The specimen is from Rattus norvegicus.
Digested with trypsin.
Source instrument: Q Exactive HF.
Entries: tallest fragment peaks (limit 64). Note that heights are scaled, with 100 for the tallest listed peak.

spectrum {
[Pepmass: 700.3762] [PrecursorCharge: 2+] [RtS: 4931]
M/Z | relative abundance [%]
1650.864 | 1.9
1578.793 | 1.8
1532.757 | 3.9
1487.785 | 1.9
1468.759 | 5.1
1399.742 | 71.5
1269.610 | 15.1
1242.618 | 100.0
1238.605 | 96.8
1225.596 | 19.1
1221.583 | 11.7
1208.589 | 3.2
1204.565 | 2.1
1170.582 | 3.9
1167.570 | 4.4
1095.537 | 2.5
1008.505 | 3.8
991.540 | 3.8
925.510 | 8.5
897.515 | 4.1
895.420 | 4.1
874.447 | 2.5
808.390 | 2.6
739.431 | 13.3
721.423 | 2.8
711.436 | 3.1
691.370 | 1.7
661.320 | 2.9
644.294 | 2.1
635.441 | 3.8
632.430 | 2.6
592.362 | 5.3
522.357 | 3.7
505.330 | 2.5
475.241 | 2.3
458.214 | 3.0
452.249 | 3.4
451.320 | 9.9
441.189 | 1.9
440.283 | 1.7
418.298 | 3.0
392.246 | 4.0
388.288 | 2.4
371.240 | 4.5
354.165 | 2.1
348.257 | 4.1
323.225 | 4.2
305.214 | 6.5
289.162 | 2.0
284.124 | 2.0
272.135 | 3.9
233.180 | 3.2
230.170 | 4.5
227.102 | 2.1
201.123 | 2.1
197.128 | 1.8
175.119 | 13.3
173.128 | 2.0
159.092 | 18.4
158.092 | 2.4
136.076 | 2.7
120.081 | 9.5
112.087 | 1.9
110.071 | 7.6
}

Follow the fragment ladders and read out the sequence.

Precursor record: m/z 700.3762 | charge 2+ | neutral mass 1398.738 Da.

y series | from C-terminus | start H2O + H+ (19.018):
y1 175.119: +156.101 = R
y2 289.162: +114.043 = N
y3 475.241: +186.079 = W
y4 661.320: +186.079 = W
y5 808.390: +147.070 = F
y6 895.420: +87.030 = S
y7 1008.505: +113.085 = L/I
What remains between the final y ion and the whole peptide (MH+)? 391.24 = S with the terminal +304.21

The b series goes from the N-terminus, and its starting value is a proton (1.007):
b1 392.246: +391.239 = S with the terminal +304.21
b2 505.330: +113.084 = L/I
b3 592.362: +87.032 = S
b4 739.431: +147.069 = F
b5 925.510: +186.079 = W
Spacing between the final b ion and MH+ minus water: 456.22 = unidentified residues

Match = [TMTpro]-SLSFWWNR, mass (calc.) = 1398.737 Da. The ladders do not distinguish L from I.

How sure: high, 99%
Ion assignments:
112.087,Imm-R-NH3
120.081,Imm-F
158.092,y1-NH3
159.092,Imm-W
175.119,y1
272.135,y2-NH3
289.162,y2
305.214,tag ion
392.246,b1
458.214,y3-NH3
475.241,y3
505.330,b2
592.362,b3
644.294,y4-NH3
661.320,y4
691.370,precursor-H2O++
711.436,a4
721.423,b4-H2O
739.431,b4
808.390,y5
895.420,y6
897.515,a5
925.510,b5
1008.505,y7
1399.742,precursor